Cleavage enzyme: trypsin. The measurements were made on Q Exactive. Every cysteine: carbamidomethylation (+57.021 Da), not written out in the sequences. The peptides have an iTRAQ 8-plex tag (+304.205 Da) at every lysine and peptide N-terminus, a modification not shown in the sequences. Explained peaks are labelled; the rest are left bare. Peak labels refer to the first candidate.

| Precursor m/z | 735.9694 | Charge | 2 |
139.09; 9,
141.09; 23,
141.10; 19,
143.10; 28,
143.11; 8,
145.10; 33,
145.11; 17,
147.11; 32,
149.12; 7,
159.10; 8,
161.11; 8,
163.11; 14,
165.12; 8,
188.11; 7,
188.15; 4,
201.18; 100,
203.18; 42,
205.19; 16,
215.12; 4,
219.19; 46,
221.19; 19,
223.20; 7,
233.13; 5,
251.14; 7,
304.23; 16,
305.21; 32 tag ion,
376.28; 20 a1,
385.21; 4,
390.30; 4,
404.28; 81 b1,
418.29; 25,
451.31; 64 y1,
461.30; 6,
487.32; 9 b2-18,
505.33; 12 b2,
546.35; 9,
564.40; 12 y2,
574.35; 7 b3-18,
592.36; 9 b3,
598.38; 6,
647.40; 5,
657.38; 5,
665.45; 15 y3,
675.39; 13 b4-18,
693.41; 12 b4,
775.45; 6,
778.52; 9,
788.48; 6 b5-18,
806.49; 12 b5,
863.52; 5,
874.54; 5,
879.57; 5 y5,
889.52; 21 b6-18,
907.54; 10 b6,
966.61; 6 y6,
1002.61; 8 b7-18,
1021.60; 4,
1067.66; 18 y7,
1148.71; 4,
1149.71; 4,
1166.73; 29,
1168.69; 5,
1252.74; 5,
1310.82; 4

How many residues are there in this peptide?
Residue count: 8.

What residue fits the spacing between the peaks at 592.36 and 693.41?
Measured gap 101.05 versus residue mass 101.05: a match to threonine (T).

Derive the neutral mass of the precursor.
From (m/z − 1.00728) × 2 we get 1469.924 Da.

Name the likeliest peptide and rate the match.
VTSTLTIK
Reliability: 0.99

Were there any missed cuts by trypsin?
No.